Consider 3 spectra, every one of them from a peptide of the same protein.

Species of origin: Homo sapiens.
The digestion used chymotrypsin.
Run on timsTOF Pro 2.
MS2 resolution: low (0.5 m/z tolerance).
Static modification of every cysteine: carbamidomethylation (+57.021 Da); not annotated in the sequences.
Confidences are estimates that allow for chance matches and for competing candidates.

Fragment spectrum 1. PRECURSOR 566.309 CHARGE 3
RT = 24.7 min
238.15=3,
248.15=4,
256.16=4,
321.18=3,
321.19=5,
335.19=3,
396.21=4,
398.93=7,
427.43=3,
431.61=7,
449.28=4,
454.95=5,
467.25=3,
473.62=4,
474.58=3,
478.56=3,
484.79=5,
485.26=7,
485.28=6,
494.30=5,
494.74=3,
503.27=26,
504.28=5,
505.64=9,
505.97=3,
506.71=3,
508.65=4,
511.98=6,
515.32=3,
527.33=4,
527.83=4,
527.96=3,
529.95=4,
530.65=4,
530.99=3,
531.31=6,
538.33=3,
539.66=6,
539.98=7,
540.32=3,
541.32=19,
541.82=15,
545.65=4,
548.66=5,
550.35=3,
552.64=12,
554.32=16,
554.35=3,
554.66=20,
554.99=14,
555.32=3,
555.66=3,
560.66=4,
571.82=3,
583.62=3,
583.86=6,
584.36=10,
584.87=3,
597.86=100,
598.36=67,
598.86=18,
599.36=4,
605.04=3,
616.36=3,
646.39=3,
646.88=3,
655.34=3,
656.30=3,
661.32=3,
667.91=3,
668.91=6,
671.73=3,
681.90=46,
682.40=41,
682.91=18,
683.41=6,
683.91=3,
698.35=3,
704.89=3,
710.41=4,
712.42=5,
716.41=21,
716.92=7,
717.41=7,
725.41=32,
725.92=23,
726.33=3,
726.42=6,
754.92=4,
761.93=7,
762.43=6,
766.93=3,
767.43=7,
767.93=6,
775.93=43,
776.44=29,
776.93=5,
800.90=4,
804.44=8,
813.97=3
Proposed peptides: {"RDGRGALQNIIPASTGA": "99%"}
Ions assigned:
b10^2+	541.32
b5	541.82
b11^2+	597.86
b13^2+	681.90
b14-H2O^2+ or b14-NH3^2+	716.41
b14^2+	725.41
b7	725.92
b15^2+	775.93

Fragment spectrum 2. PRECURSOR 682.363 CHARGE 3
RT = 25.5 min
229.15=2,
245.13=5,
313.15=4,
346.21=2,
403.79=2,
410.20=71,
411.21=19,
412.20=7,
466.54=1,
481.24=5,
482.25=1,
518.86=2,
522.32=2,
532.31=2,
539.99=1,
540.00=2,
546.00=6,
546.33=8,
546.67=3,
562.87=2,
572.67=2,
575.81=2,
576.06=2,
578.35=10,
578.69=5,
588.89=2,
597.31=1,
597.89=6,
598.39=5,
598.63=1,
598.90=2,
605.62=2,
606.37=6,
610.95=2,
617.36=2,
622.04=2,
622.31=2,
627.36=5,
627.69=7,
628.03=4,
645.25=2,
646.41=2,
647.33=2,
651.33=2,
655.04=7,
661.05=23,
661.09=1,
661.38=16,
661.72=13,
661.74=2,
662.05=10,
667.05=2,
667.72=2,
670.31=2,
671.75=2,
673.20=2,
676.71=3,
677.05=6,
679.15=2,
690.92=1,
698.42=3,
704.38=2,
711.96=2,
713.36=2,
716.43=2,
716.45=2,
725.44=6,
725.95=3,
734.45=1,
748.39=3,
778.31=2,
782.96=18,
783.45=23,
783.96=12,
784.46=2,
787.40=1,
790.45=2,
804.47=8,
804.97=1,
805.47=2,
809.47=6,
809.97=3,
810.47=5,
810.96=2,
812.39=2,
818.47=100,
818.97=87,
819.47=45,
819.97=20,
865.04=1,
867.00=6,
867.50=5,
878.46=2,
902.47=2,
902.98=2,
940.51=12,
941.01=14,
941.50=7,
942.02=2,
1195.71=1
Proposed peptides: {"LQGGAKRVIISAPSADAPM(ox)F": "99%"}
Ions assigned:
y2	313.15
y3	410.20
y3 M+1	411.21
y4	481.24
y4 M+1	482.25
b10^2+	518.86
b17^3+	546.33
y5-H2O or b18^3+	578.35
b12^2+	597.89
b15^2+	725.44
b16^2+	782.96
b17^2+	818.47
b18^2+	867.00
b19^2+	940.51

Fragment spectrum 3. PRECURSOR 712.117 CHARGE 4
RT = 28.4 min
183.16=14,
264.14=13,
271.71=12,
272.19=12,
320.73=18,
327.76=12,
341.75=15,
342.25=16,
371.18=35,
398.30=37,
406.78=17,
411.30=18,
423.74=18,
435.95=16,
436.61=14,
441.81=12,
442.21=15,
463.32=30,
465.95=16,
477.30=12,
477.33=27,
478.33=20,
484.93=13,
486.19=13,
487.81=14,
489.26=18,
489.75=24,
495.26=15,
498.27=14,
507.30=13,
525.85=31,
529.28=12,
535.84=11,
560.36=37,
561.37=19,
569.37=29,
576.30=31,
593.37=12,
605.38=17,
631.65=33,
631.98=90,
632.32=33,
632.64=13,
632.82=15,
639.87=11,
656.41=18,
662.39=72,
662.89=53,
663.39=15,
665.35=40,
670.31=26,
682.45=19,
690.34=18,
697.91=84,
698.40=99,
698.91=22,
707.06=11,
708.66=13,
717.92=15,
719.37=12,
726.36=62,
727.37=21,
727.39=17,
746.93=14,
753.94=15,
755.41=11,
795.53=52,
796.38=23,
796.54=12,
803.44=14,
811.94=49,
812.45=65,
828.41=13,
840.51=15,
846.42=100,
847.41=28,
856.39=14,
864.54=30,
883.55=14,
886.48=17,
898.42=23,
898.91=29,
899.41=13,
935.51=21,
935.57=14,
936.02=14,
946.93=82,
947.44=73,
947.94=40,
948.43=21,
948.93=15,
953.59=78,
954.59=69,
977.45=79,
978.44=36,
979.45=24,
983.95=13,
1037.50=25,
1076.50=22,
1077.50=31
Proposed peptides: {"GGAKRVIISAPSADAPMFVMGVNHEKY": "99%"}
Ions assigned:
b7^2+	341.75
b8^2+	398.30
b10^2+	477.33
b11^2+	525.85
b6	569.37
y4	576.30
y17^3+	631.98
b14^2+	662.39
b7	682.45
y5	690.34
b15^2+	697.91
y12^2+	726.36
b8	795.53
b8 M+1	796.38
b17^2+	811.94
y7-H2O	828.41
y7	846.42
y7 M+1	847.41
b9-H2O	864.54
y16^2+	898.42
y17^2+	946.93
b10	953.59
y8	977.45
y8 M+1	978.44
y9	1076.50

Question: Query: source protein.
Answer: Glyceraldehyde-3-phosphate dehydrogenase (GAPDH, P04406).

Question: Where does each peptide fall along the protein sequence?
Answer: LQGGAKRVIISAPSADAPMF (112-131), GGAKRVIISAPSADAPMFVMGVNHEKY (114-140), RDGRGALQNIIPASTGA (197-213).

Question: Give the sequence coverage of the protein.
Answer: Out of 335 residues, 46; that is 14%.